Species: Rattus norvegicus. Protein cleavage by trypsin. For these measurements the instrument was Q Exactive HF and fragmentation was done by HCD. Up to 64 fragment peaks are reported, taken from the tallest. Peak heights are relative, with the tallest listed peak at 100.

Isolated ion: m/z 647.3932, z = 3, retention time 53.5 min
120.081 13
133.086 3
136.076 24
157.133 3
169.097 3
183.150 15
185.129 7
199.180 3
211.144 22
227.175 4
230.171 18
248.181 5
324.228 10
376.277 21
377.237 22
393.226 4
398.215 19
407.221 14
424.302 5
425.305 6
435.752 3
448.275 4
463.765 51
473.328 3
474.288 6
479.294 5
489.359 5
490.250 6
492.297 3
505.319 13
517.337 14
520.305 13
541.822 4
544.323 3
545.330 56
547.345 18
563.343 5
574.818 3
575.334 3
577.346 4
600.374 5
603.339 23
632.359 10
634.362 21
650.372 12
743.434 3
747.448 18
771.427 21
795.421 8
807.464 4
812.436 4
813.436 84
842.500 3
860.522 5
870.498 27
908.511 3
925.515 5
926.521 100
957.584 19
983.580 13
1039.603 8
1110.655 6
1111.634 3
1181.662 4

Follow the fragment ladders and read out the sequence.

The precursor at m/z 647.3932 with charge 3+ has a neutral mass of 1939.158 Da.

y ladder, read from the C-terminal end, beginning with water plus a proton (19.018):
y1 376.277: +357.259 = K(+229.16)
y2 505.319: +129.042 = E
y3 634.362: +129.043 = E
y4 747.448: +113.086 = L/I
y5 860.522: +113.074 = L/I
y6 957.584: +97.062 = P
From the final y ion to the full peptide (MH+): 982.58 = a gap (residues unknown)

Series: b; read from: N-terminus; start: a proton (1.007):
b2 490.250: +489.243 = perhaps E + M, after taking off the terminal +229.16 (order unknown)
b3 603.339: +113.089 = L/I
b5 771.427: +168.088 = perhaps A + P (order unknown)
b6 870.498: +99.071 = V
b7 983.580: +113.082 = L/I

Together the steps give <gap 489.243>L<gap 168.088>VLPLLEEK[+229.1629], with each open stretch written as its mass. L is written for L/I.

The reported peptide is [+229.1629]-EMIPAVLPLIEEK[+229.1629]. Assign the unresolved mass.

489.243 = [+229.1629]-EM (calculated 489.246)
168.088 = PA (calculated 168.090)
Its calculated mass is 1939.147 Da, and the precursor gives 1939.158.

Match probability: 99%
Fragment matches:
230.171,intact tag
324.228,int(LPL)
376.277,y1
479.294,y6++
490.250,b2
505.319,y2
603.339,b3
634.362,y3
743.434,a5
747.448,y4
771.427,b5
842.500,a6
860.522,y5
870.498,b6
957.584,y6
983.580,b7